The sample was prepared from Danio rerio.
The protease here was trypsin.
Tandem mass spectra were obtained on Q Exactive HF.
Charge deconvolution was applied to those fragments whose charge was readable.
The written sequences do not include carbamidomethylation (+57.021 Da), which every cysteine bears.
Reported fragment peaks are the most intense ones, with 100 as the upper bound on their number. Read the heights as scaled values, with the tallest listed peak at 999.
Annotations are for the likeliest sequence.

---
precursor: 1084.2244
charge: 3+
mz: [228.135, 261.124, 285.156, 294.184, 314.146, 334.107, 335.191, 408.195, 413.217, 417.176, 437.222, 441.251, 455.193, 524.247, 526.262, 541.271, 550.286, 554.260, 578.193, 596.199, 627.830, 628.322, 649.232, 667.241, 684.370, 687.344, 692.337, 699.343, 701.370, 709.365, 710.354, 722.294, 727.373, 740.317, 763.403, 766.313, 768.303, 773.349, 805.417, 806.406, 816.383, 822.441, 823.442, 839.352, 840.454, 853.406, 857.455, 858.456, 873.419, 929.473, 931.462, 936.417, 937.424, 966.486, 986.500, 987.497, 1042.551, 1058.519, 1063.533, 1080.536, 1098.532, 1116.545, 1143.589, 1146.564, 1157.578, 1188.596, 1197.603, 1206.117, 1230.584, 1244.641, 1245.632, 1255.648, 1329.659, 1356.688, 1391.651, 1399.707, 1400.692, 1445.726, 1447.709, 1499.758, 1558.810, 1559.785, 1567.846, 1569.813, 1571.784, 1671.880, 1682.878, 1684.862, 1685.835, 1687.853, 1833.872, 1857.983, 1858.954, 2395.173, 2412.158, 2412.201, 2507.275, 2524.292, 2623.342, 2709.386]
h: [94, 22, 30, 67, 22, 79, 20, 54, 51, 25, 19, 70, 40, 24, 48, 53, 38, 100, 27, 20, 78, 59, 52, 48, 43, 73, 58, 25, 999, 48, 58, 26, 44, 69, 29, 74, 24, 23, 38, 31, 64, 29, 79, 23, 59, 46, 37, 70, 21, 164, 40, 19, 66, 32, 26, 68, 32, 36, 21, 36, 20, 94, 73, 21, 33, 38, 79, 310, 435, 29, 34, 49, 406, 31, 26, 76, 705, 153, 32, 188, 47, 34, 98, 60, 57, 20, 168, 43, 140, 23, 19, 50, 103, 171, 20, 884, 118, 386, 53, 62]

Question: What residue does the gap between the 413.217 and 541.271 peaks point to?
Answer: Difference 128.054, in line with glutamine (Q) (residue mass 128.059).

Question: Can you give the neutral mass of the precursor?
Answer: Subtract 1.00728 from the m/z and multiply the result by 3: 3249.651 Da.

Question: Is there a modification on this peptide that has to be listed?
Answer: No modification to report.

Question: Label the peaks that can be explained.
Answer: 335.191 y3, 550.286 y5, 687.344 y6, 816.383 y7, 929.473 y8, 1042.551 y9, 1143.589 y10, 1244.641 y11, 1445.726 y13, 1558.810 y14, 1671.880 y15, 1857.983 y17, 1157.578 y21^2, 1206.117 y22^2, 2524.292 y23, 2623.342 y24, 228.135 b2, 285.156 b3, 413.217 b4, 541.271 b5, 727.373 b7, 840.454 b8, 1197.603 y22-NH3^2, 2507.275 y23-NH3, 1559.785 y29-H2O^2, 524.247 b5-NH3, 709.365 b7-H2O, 710.354 b7-NH3, 822.441 b8-H2O, 823.442 b8-NH3, 1399.707 b26-NH3^2, 314.146 internal-GQQ, 554.260 internal-PNENV

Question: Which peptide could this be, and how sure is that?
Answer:
* NLGQQSVIPNENVGELLNSTTILEHNTTSK - near certain, 99%

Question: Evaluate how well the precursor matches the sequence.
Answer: Theoretical m/z 1084.2232; mass error +1.1 ppm.

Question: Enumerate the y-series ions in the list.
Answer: y3, y5, y6, y7, y8, y9, y10, y11, y13, y14, y15, y17, y21, y22, y23 and y24.

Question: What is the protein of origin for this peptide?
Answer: Signal transducer and activator of transcription 6 isoform X1 (stat6, A0AC58IJ02), residues 364 to 393.